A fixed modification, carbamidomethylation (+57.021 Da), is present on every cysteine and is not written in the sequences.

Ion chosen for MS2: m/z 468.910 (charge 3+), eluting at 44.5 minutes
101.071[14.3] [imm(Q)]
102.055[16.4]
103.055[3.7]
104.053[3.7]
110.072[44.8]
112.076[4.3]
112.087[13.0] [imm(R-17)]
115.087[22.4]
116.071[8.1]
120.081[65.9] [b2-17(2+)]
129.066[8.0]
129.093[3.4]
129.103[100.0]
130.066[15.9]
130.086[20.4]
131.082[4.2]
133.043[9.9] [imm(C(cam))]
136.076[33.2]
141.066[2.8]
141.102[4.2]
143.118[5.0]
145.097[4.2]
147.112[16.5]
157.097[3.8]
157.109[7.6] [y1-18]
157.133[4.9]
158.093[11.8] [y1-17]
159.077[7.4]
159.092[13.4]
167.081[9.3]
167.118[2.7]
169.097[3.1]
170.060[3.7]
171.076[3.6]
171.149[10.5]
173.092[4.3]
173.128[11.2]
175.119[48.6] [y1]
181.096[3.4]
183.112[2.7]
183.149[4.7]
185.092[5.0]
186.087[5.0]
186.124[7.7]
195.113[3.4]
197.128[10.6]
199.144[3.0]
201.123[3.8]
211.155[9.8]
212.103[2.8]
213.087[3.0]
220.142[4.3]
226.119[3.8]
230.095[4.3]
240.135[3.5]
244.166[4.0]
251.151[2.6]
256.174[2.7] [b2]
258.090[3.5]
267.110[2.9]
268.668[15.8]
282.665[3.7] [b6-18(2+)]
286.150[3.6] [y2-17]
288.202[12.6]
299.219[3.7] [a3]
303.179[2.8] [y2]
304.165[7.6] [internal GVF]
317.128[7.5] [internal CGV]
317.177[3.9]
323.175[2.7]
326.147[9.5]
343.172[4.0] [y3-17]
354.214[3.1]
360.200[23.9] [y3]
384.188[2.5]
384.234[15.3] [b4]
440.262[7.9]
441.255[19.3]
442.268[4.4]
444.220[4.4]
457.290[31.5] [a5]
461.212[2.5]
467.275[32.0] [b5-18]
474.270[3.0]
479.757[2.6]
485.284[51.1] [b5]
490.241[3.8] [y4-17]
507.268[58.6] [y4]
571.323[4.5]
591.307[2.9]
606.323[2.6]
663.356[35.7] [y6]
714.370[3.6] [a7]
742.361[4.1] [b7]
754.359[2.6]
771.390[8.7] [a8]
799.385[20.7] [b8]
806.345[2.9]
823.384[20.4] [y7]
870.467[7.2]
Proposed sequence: RVAGTPCGVFGQR (99%)
Modified residues: only the fixed ones | Elemental formula: C59H97N21O17S | Calculated mass: 1403.7092 Da | Protein's organism: Homo sapiens | Precursor neutral mass: 1403.708 Da

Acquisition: Taxonomy: Homo sapiens. Sample conditions: material: peripheral blood mononuclear cells; treatment: untreated control; extract: cytoplasmic proteins; method: LC-MS/MS, Q Exactive. The proteins were cleaved with trypsin. Ion dissociation was performed by HCD.